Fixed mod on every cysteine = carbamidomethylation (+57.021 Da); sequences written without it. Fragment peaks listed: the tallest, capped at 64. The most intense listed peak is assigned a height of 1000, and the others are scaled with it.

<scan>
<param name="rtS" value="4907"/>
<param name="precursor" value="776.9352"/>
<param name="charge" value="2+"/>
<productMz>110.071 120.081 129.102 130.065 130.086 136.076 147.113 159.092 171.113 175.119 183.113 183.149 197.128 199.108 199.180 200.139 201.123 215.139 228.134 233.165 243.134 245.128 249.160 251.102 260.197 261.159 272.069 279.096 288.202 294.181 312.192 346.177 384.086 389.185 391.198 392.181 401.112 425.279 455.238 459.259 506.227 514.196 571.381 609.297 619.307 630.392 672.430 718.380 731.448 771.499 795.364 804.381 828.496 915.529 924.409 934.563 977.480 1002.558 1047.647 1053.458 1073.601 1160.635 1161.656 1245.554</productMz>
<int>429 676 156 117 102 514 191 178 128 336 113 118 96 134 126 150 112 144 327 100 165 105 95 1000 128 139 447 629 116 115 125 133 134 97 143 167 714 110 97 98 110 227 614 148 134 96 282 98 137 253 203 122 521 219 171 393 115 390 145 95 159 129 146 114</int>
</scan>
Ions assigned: 147.113: y1 +K, 260.197: y2 +L, 571.381: y5 +PTL, 672.430: y6 +T, 771.499: y7 +V, 934.563: y8 +Y, 1047.647: y9 +L, 279.096: b2 +DY, 392.181: b3 +L, 506.227: b4 +N, 619.307: b5 +L, 129.102: y1-H2O, 130.086: y1-NH3, 251.102: a2, 294.181: int. PTL-H2O, 312.192: int. PTL, 391.198: int. YLN, 425.279: int. PTLL, 136.076: Y immonium
Leading candidate: DYLNLYVTPTLLK [confident, 99%]
Formula: C74H117N15O21
Mass error: +0.6 ppm
Bond coverage: 9 of 12
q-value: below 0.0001
Measured neutral mass: 1551.856 Da
Order taken from the database: D1-Y2, P9-L11

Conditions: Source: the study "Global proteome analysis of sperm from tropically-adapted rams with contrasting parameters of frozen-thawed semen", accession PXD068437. The sample analysed here came from Ovis aries. Sample conditions: strain: hair sheep. Enzyme: trypsin. Recorded on Q Exactive Plus.